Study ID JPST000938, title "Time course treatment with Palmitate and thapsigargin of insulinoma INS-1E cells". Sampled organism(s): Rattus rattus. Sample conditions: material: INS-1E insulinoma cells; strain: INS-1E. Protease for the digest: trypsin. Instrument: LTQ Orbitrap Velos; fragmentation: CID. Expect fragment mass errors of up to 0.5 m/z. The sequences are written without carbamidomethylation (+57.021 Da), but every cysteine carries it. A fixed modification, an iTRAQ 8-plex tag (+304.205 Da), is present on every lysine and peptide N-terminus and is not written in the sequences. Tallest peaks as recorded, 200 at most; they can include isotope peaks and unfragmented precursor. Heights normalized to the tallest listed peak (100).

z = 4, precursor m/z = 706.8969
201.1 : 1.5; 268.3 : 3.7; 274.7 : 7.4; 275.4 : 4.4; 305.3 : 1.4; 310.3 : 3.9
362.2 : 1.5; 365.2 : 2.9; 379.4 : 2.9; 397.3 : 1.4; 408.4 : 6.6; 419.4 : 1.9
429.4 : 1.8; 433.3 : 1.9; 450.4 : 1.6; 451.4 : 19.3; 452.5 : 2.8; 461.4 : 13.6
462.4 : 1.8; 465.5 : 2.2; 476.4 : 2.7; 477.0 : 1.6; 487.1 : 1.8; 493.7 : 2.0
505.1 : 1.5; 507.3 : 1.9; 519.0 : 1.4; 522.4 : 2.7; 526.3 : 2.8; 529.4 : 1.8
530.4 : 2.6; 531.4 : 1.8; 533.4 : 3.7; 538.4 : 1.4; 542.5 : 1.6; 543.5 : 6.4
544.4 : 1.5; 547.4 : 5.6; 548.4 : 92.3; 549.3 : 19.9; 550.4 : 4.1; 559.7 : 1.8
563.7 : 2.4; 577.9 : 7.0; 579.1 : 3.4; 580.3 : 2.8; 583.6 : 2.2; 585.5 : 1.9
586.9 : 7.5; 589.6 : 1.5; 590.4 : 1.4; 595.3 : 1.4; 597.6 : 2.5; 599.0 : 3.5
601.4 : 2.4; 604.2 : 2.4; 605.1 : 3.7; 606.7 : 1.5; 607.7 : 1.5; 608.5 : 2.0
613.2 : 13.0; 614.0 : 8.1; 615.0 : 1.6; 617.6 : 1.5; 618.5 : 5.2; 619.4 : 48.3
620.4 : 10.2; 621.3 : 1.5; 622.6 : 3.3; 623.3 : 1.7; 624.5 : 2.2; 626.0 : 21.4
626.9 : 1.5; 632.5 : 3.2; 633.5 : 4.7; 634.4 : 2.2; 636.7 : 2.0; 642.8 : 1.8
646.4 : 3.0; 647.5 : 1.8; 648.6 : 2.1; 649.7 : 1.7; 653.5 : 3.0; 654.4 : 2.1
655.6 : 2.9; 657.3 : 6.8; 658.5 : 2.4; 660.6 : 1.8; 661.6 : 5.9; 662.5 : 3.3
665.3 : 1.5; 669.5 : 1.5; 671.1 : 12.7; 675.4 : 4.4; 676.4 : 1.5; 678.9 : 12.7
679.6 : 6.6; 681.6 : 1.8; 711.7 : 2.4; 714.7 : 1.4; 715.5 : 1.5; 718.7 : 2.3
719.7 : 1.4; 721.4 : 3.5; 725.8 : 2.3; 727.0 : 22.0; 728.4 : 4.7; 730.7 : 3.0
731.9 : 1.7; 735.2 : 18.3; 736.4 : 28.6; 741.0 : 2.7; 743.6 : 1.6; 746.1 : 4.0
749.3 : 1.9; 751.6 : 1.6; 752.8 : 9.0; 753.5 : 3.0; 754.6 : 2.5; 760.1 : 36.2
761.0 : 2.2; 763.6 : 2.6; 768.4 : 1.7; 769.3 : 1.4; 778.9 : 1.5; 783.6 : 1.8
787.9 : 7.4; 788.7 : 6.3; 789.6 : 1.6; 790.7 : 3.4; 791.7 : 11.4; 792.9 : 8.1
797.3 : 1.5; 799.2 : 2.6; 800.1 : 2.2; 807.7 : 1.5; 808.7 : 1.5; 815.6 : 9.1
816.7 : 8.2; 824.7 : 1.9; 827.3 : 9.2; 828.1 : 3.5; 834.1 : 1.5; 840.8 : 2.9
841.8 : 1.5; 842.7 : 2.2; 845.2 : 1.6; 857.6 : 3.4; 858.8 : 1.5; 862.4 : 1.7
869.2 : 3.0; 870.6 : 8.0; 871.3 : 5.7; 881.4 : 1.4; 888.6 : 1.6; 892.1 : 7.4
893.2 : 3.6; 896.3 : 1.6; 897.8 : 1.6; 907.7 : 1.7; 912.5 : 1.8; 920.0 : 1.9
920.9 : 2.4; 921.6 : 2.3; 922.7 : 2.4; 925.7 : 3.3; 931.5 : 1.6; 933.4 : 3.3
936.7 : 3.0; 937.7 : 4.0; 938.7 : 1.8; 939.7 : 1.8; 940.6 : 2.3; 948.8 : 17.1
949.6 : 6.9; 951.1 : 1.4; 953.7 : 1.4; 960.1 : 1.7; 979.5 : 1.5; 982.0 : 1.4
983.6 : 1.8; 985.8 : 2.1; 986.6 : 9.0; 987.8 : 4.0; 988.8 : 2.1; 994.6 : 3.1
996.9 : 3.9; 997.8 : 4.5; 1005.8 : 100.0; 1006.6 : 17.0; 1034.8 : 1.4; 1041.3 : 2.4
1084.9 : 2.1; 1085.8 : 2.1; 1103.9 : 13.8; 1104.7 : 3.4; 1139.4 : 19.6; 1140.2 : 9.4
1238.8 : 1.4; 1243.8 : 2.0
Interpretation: GVPVAEEVSALFAGELNPVAPK + a sodium ion in place of a proton (+21.982 Da) (site open) (prob. 90%)
Protein match: AP-3 complex subunit delta-1 (Ap3d1, F7F0K5)
Position in protein: 589-610
Precursor neutral mass: 2823.558 Da
What each peak is: 451.4 = y1, 452.5 = y1 M+1, 461.4 = b2, 462.4 = b2 M+1, 548.4 = y2, 549.3 = y2 M+1, 619.4 = y3, 620.4 = y3 M+1, 626.0 = y9^2, 678.9 = b11^2, 735.2 = y11^2, 752.8 = b12^2, 791.7 = y12^2, 815.6 = y5, 827.3 = y13^2, 857.6 = b6, 870.6 = y14^2, 948.8 = b16^2, 986.6 = b7, 987.8 = b7 M+1, 1005.8 = b17^2, 1103.9 = b19^2, 1139.4 = b20^2, 1243.8 = b10